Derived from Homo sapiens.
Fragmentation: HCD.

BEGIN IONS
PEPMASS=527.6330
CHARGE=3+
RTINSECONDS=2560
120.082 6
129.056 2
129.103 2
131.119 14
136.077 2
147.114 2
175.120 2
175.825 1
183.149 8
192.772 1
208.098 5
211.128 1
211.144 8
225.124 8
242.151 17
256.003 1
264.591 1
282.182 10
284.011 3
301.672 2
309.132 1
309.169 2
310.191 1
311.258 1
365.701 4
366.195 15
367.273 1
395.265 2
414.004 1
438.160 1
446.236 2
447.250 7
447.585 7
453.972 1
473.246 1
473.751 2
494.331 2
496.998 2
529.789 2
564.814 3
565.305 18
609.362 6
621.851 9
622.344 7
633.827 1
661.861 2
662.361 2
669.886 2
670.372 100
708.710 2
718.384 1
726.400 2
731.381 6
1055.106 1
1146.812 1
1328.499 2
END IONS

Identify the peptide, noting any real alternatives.
  LQPLAIVDQ[+0.9840]RPSSR	high

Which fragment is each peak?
{"y1": 175.120, "internal PL-CO": 183.149, "internal PL": 211.144, "b2-NH3": 225.124, "b2": 242.151, "internal PLA": 282.182, "y5 2+": 301.672, "y6 2+": 366.195, "internal PLAI": 395.265, "y4": 446.236, "y12 3+": 447.250, "y12 3+ isotope": 447.585, "y8 2+": 473.246, "y8 2+ isotope": 473.751, "y9 2+": 529.789, "y10 2+": 565.305, "internal PLAIVD": 609.362, "y11 2+": 621.851, "y12-NH3 2+": 661.861, "y12-NH3 2+ isotope": 662.361, "y12 2+": 670.372, "y6": 731.381}